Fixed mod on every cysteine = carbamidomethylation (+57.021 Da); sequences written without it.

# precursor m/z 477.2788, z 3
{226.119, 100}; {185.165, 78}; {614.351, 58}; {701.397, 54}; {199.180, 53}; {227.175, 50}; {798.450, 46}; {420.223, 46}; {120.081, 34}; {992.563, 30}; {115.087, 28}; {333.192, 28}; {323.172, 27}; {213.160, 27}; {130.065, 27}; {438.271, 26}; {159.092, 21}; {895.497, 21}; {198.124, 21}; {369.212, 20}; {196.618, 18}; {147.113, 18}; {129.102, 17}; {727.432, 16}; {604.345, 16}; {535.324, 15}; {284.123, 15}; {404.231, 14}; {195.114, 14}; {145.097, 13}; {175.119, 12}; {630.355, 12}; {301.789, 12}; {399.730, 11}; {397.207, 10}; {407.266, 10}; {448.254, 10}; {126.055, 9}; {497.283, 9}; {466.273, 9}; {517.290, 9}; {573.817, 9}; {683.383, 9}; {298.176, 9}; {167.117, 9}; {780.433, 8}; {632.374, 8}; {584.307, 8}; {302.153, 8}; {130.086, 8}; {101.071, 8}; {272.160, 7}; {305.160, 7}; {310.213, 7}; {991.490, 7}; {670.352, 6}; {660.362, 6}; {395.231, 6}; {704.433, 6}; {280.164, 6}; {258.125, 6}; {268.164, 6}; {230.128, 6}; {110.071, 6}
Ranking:
* VLPQPPPPSLAWK [99%]
Mods: none; Formula: C70H108N16O16; Theoretical neutral mass: 1428.8129 Da; Cleavages seen: 10 of 12; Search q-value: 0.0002; Protein match: Cyclic nucleotide-gated channel beta-1 (Cngb1, E1AZ71); Position in protein: 209-221; Measured neutral mass: 1428.815 Da; Order not shown by the fragments: V1-L2, S9-L10
Fragment annotation:
m/z 101.071: immonium Q
m/z 129.102: y1-H2O
m/z 130.086: y1-NH3
m/z 147.113: y1
m/z 159.092: immonium W
m/z 185.165: a2
m/z 213.160: b2
m/z 272.160: internal SLA
m/z 280.164: internal PSL-H2O
m/z 298.176: internal PSL
m/z 310.213: b3
m/z 323.172: internal PQP
m/z 333.192: y2
m/z 369.212: internal PSLA
m/z 395.231: internal PPSL
m/z 399.730: y7++
m/z 404.231: y3
m/z 420.223: internal PQPP
m/z 438.271: b4
m/z 448.254: y8++
m/z 535.324: b5
m/z 604.345: y5
m/z 632.374: b6
m/z 683.383: y6-H2O
m/z 701.397: y6
m/z 780.433: y7-H2O
m/z 798.450: y7
m/z 895.497: y8
m/z 992.563: y9

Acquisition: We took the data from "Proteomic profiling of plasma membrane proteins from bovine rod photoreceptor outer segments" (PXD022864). The study covers Bos taurus and Mus musculus. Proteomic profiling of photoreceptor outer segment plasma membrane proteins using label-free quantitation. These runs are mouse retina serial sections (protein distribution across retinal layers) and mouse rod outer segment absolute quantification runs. Sample details: material: retina serial section; section number: 2. Protease: trypsin. Fragment spectra were generated by HCD and measured on Q Exactive HF.